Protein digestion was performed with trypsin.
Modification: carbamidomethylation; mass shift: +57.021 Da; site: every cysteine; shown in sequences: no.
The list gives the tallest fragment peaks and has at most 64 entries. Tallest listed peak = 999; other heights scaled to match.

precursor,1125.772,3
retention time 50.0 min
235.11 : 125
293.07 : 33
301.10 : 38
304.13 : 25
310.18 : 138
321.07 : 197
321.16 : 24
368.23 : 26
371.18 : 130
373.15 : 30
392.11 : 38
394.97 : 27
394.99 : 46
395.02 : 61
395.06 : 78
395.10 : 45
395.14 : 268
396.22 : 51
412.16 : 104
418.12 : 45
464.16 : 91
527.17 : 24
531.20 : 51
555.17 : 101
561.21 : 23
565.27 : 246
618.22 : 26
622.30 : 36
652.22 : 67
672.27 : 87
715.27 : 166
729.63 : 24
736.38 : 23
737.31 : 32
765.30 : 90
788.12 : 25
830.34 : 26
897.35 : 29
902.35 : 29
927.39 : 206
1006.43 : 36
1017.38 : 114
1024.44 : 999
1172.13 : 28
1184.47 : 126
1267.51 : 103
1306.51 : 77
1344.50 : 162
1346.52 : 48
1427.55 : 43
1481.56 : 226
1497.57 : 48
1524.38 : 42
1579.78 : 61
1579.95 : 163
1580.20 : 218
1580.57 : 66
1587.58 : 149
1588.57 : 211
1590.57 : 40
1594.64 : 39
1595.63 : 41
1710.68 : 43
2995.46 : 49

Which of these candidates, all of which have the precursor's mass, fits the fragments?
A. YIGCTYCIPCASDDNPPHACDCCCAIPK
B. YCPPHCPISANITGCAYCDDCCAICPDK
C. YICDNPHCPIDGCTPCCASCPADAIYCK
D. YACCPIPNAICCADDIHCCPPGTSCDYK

(D)

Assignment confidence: almost certain, 99%
Peaks accounted for: 1024.44 (y9) | 395.14 (b3) | 1481.56 (y12) | 927.39 (y8) | 321.07 (internal-CC) | 1344.50 (y11) | 310.18 (y2) | 371.18 (internal-CPI) | 1184.47 (y10) | 235.11 (b2) | 412.16 (internal-CPPG) | 555.17 (b4) | 765.30 (b6) | 672.27 (y5) | 652.22 (b5) | 531.20 (internal-CCPI) | 396.22 (internal-IPNA) | 418.12 (internal-CCP) | 1595.63 (y13 iso1) | 1594.64 (y13) | 392.11 (internal-ACC) | 1006.43 (y9-18) | 293.07 (internal-CC-28) | 737.31 (a6) | 618.22 (internal-PGTSCD) | 830.34 (y7) | 527.17 (a4)